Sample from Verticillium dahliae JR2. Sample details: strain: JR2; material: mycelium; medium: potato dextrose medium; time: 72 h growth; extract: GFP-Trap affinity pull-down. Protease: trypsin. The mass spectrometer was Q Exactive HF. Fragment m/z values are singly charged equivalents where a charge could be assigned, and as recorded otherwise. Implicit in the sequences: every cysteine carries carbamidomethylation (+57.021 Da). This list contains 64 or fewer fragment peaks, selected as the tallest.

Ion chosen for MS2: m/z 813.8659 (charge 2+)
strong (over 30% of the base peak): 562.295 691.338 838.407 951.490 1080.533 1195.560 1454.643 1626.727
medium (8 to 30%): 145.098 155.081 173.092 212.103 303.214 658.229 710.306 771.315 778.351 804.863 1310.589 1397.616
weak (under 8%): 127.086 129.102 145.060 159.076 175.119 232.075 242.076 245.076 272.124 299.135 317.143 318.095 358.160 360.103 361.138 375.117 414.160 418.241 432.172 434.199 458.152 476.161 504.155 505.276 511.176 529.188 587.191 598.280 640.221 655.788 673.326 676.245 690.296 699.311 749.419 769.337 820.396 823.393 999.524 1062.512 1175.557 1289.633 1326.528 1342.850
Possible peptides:
1. ATGSDDELFEGSDRK, 0.99
Modifications: none | Monoisotopic mass: 1625.7169 Da | Precursor mass error: +0.2 ppm | Cleavages seen: 13 of 14 | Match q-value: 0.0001 | Source protein: Catalase-peroxidase (katG, A0A2J8CR15) | Location: 680-694 | Taxon: Verticillium dahliae | Order not shown by the fragments: R14-K15
Assignments: 129.102 (y1-H2O); 145.060 (internal GS); 145.098 (a2); 155.081 (b2-H2O); 159.076 (internal TG); 173.092 (b2); 212.103 (b3-H2O); 245.076 (internal DE); 299.135 (b4-H2O); 303.214 (y2); 317.143 (b4); 318.095 (internal SDD); 358.160 (internal DEL); 360.103 (internal DDE); 361.138 (internal TGSD); 375.117 (internal GSDD); 414.160 (b5-H2O); 418.241 (y3); 432.172 (b5); 505.276 (y4); 529.188 (b6-H2O); 562.295 (y5); 598.280 (y10 2+); 658.229 (b7-H2O); 673.326 (y6-H2O); 676.245 (b7); 691.338 (y6); 699.311 (y12 2+); 769.337 (y14-H2O 2+); 771.315 (b8-H2O); 778.351 (y14 2+); 804.863 (precursor-H2O 2+); 820.396 (y7-H2O); 838.407 (y7); 951.490 (y8); 1062.512 (y9-H2O); 1080.533 (y9); 1195.560 (y10); 1310.589 (y11); 1397.616 (y12); 1454.643 (y13); 1626.727 (precursor)